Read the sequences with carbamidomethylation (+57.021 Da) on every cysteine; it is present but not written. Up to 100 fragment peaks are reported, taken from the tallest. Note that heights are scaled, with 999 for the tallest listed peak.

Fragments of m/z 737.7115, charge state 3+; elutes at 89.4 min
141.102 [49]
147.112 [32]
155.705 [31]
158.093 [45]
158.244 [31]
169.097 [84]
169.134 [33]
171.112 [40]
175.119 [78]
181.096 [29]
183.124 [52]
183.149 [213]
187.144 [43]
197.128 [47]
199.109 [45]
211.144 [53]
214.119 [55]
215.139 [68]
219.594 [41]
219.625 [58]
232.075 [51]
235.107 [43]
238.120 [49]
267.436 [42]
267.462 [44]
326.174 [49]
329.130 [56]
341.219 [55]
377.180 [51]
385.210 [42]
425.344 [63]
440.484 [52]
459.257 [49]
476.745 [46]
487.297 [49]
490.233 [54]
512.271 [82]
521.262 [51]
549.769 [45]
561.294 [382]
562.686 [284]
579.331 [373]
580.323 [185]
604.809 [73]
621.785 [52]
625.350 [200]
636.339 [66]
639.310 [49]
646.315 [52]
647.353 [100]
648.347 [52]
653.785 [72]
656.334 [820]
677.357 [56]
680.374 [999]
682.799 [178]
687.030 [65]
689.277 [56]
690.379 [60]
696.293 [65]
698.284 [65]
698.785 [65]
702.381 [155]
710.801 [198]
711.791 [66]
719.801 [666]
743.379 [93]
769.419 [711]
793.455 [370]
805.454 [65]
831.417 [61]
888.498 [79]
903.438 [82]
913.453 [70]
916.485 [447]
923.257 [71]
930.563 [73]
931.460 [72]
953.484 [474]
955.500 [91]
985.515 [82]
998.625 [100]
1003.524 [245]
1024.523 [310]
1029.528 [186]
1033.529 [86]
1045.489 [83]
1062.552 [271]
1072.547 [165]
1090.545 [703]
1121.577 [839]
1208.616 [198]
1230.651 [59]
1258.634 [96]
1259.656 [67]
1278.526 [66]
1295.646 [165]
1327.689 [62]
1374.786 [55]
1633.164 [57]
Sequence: REIQEIFSSPACLTGSFLR
Match probability: 0.99
Also possible: nothing close
PTMs: only the fixed ones; Monoisotopic mass: 2210.1154 Da; Precursor mass error: -1.2 ppm; Bonds covered: 11 of 18; Organism: Homo sapiens; Measured neutral mass: 2210.113 Da; Order taken from the database: R1-E5, G15-L18
Peak identities: 141.102 (internal PA-CO), 158.093 (y1-NH3), 169.097 (internal PA), 175.119 (y1), 187.144 (internal LT-CO), 197.128 (internal LT-H2O), 215.139 (internal LT), 232.075 (internal AC), 235.107 (internal FS), 329.130 (internal PAC), 385.210 (b6++), 561.294 (y10++), 579.331 (y5), 604.809 (y11++), 639.310 (b5-NH3), 656.334 (b5), 680.374 (y6), 769.419 (b6), 793.455 (y7), 888.498 (a7), 916.485 (b7), 953.484 (y8), 985.515 (b8-H2O), 1003.524 (b8), 1024.523 (y9), 1062.552 (a9), 1072.547 (b9-H2O), 1090.545 (b9), 1121.577 (y10), 1208.616 (y11), 1230.651 (a11), 1258.634 (b11), 1295.646 (y12)

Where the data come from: Sample organism: Homo sapiens. The sample: strain: NB4; material: cells; medium: RPMI-1640; method: label-free nanoLC-MS/MS, Q Exactive, Top10 HCD. Protein cleavage by trypsin. Precursors were fragmented using HCD.